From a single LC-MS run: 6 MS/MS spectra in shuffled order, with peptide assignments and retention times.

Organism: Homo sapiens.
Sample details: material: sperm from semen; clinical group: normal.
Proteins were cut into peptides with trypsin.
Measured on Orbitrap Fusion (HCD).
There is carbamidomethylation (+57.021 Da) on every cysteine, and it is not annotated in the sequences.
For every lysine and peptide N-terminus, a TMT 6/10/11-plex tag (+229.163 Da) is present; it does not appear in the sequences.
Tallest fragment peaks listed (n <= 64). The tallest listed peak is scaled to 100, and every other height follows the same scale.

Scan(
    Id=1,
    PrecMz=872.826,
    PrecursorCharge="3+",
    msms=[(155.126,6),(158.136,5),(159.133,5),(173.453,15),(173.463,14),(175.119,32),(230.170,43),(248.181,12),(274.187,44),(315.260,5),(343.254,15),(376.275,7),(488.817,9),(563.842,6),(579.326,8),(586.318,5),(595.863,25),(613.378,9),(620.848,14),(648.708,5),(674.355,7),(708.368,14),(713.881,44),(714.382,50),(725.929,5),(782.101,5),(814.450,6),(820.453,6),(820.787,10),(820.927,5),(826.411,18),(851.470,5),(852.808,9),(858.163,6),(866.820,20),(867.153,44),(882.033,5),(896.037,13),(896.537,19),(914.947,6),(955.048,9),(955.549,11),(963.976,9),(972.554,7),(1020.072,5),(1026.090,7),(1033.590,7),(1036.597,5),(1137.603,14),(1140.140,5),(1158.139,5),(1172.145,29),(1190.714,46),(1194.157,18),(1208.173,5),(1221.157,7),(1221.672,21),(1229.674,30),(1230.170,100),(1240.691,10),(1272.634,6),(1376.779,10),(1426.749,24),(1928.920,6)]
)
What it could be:
1. LFKEVDGEGKPYYEVR (prob. 99%)
Marked peaks: y10^2+i at 714.382, b6 at 1190.714, precursor-17^3 at 867.153, y10^2 at 713.881, y2 at 274.187, intact tag at 230.170, y1 at 175.119, b14^2 at 1172.145, b6^2 at 595.863, y10 at 1426.749, b15^2 at 1221.672, precursor-18^3 at 866.820, b10^2+i at 896.537, y6 at 826.411, b1 at 343.254, y8^2 at 620.848, y15^2 at 1137.603, b10^2 at 896.037, y8 at 1240.691, b8 at 1376.779, b4^2 at 488.817, b12^2 at 1026.090, y12^2 at 820.927, a1 at 315.260
Eluted at 24.4 min

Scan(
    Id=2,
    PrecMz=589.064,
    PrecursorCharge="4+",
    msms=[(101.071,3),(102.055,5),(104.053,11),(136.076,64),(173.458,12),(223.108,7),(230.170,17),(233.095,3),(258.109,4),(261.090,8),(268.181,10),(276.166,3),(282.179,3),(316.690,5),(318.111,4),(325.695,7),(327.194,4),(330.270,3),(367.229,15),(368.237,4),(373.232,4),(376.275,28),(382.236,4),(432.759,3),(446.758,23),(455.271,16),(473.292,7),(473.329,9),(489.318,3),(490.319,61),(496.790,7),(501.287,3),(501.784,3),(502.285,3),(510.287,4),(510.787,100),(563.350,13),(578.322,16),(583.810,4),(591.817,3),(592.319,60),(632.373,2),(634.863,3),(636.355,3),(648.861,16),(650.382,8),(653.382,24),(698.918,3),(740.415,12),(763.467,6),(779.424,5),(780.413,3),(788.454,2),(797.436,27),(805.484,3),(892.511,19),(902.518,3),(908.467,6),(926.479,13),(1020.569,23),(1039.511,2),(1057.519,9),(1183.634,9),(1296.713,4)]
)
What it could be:
1. HPVSLEQYLMEGSYNK (prob. 99%)
Marked peaks: b7^2 at 510.787, immonium Y at 136.076, y2 at 490.319, b8^2 at 592.319, y1 at 376.275, y5 at 797.436, y3 at 653.382, b7 at 1020.569, b6^2 at 446.758, b6 at 892.511, intact tag at 230.170, b9^2 at 648.861, b1 at 367.229, y6 at 926.479, b3 at 563.350, y4 at 740.415, immonium M at 104.053, b8 at 1183.634, y7 at 1057.519, int ME at 261.090, b4 at 650.382, y2-17 at 473.292, b4^2 at 325.695, y6-18 at 908.467, b5 at 763.467, b4-18^2 at 316.690, immonium E at 102.055, y5-18 at 779.424, y3^2 at 327.194, b5^2 at 382.236, b5-18^2 at 373.232, int MEG at 318.111, b9 at 1296.713, int EQ at 258.109, b8-17^2 at 583.810, immonium Q at 101.071, int ME-28 at 233.095, b7-18^2+i at 502.285, y3-17 at 636.355, y5-17 at 780.413, b7-18^2 at 501.784, b3^2 at 282.179, b4-18 at 632.373, y7-18 at 1039.511
Eluted at 28.9 min

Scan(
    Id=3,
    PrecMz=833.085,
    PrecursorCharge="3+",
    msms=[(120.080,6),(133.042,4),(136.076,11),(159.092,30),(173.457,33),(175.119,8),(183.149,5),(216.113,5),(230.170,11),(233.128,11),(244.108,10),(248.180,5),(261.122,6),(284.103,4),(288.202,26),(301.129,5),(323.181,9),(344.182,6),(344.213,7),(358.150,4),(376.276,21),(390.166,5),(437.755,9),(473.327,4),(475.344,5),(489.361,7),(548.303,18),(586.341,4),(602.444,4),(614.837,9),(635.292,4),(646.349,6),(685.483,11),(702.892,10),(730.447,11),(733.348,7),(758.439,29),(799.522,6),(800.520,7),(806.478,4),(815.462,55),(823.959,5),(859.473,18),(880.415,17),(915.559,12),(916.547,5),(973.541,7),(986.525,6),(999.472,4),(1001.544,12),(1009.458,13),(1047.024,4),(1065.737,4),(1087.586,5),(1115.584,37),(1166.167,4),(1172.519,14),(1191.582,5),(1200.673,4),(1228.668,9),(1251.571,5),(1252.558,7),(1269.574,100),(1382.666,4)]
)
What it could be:
1. NFGPLGWNIPYEFNESDLR (prob. 99%)
Marked peaks: y10 at 1269.574, b6 at 815.462, b8 at 1115.584, immonium W at 159.092, b5 at 758.439, y2 at 288.202, b3 at 548.303, y7 at 880.415, y9 at 1172.519, y8 at 1009.458, b7 at 1001.544, intact tag at 230.170, immonium Y at 136.076, int PY-28 at 233.128, a5 at 730.447, int GW at 244.108, b9 at 1228.668, y1 at 175.119, a7 at 973.541, y6 at 733.348, b1 at 344.213, y10-17 at 1252.558, immonium F at 120.080, int PY at 261.122, a8 at 1087.586, int GW-28 at 216.113, int WN at 301.129, y10-18 at 1251.571, int PYE at 390.166, y10^2 at 635.292, y11 at 1382.666, a9 at 1200.673, int GWN at 358.150
Eluted at 35.1 min

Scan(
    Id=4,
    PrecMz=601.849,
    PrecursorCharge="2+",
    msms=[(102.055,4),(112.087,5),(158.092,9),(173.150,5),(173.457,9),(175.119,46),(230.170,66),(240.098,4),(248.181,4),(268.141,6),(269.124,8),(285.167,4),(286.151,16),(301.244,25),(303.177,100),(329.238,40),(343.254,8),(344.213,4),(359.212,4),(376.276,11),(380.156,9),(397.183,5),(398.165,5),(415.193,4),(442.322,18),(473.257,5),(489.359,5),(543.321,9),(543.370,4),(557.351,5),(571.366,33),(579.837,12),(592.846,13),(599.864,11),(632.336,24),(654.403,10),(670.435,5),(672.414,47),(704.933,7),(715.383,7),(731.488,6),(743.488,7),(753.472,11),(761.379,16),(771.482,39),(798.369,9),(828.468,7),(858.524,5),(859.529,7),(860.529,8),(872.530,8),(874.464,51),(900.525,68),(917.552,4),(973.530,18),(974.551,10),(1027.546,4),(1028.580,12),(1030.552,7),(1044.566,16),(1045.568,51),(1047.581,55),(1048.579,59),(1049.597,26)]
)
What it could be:
1. VLETVEQR (prob. 99%)
Marked peaks: y2 at 303.177, b6 at 900.525, intact tag at 230.170, y7 at 874.464, b4 at 672.414, y1 at 175.119, b1 at 329.238, b5 at 771.482, b3 at 571.366, a1 at 301.244, y5 at 632.336, b2 at 442.322, y2-17 at 286.151, y6 at 761.379, precursor-18^2 at 592.846, b7 at 1028.580, b5-18 at 753.472, b4-18 at 654.403, y1-17 at 158.092, a6 at 872.530, a5 at 743.488, immonium R-17 at 112.087, y2-18 at 285.167, a3 at 543.370, immonium E at 102.055, y3-17 at 415.193
Eluted at 19.9 min

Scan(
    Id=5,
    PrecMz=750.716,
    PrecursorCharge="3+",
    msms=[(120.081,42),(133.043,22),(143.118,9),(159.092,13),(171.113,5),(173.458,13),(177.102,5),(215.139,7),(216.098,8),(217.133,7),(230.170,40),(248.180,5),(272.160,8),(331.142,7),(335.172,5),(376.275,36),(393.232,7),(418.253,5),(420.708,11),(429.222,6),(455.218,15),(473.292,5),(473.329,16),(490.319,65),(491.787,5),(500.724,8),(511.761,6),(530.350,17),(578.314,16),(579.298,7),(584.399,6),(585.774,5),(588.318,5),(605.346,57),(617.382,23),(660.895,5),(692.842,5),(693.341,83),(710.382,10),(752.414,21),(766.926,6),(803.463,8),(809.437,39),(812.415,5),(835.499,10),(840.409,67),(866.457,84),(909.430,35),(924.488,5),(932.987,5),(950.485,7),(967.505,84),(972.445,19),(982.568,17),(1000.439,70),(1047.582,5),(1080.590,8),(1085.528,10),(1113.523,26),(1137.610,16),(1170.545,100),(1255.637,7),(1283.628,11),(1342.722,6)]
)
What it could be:
1. YGQDFCLGITGGFDNK (prob. 99%)
Marked peaks: b8 at 1170.545, y6 at 866.457, y7 at 967.505, b4 at 693.341, b6 at 1000.439, b5 at 840.409, y2 at 490.319, y3 at 605.346, immonium F at 120.081, intact tag at 230.170, y5 at 809.437, y1 at 376.275, b7 at 1113.523, immonium C(cam) at 133.043, y4 at 752.414, a6 at 972.445, b3 at 578.314, y9 at 1137.610, b9 at 1283.628, a7 at 1085.528, int LG-28 at 143.118, int TGG at 216.098, int GIT at 272.160, y8 at 1080.590, int CLG at 331.142, b1 at 393.232, a9 at 1255.637, y7-17 at 950.485, int IT at 215.139, y3-17 at 588.318, y2-17 at 473.292, a5 at 812.415, int LG at 171.113
Eluted at 30.8 min

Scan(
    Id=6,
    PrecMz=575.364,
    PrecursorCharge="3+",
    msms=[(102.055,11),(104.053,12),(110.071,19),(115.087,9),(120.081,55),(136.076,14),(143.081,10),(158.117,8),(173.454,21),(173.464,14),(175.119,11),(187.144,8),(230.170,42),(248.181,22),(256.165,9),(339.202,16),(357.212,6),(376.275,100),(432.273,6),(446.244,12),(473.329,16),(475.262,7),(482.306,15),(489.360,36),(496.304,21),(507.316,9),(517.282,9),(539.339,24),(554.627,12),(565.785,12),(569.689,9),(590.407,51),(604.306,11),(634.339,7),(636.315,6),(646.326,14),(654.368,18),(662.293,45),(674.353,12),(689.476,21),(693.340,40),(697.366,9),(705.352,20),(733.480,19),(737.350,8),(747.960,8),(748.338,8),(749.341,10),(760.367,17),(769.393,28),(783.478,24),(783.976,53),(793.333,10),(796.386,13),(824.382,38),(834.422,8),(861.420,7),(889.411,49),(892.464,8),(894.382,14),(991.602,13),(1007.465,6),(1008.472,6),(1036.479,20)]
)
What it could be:
1. KEFQPFLK (prob. 95%)
Marked peaks: y1 at 376.275, immonium F at 120.081, intact tag at 230.170, y2 at 489.360, b4^2 at 496.304, y4 at 733.480, b4 at 991.602, immonium E at 102.055, precursor-17^3 at 569.689, b3^2 at 432.273
Eluted at 25.6 min